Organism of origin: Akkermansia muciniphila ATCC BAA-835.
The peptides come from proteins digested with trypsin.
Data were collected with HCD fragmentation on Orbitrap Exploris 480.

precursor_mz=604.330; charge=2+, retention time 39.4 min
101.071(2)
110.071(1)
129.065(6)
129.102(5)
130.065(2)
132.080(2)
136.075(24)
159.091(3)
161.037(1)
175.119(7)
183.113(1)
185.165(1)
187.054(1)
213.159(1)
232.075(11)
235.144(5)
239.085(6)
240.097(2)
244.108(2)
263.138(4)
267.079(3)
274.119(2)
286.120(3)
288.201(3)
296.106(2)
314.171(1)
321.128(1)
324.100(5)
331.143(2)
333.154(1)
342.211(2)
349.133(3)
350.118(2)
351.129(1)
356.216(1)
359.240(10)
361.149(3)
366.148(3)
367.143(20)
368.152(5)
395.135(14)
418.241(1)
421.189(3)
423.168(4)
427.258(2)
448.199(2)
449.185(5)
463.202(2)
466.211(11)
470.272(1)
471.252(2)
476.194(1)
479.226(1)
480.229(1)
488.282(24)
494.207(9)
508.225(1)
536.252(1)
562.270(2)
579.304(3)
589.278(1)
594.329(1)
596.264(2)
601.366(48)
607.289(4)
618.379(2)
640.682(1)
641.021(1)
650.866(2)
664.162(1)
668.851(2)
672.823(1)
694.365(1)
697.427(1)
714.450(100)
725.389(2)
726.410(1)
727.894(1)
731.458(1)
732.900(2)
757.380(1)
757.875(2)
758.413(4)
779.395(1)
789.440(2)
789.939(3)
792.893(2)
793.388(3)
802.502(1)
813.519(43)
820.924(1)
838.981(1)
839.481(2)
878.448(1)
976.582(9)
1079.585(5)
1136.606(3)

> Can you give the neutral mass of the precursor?
Take the m/z, subtract 1.00728, multiply what remains by 2, and you get 1206.645 Da.

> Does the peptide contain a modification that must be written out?
No.

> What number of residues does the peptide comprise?
Number of residues: 11.

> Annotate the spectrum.
175.12 y1, 288.20 y2, 359.24 y3, 488.28 y4, 601.37 y5, 714.45 y6, 813.52 y7, 976.58 y8, 1079.59 y9, 1136.61 y10, 129.07 b2, 232.08 b3, 395.14 b4, 494.21 b5, 607.29 b6, 342.21 y3-NH3, 470.27 y4-H2O, 471.25 y4-NH3, 697.43 y6-NH3, 476.19 b5-H2O, 589.28 b6-H2O, 101.07 a2, 367.14 a4, 466.21 a5, 161.04 GC internal, 185.17 VL-CO internal, 213.16 VL internal, 235.14 YV-CO internal, 239.09 CY-CO internal, 263.14 YV internal, 267.08 CY internal, 314.17 IEA internal, 324.10 GCY internal, 356.22 LIE internal, 366.15 CYV internal, 423.17 GCYV internal, 427.26 LIEA internal, 136.08 imm(Y)

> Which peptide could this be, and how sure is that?
AGCYVLIEALR, high

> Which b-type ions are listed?
b2, b3, b4, b5 and b6.

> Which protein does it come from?
Peptidase M42 family protein (Amuc_0867, B2UQG5), residues 175 to 185.

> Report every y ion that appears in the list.
y1, y2, y3, y4, y5, y6, y7, y8, y9 and y10.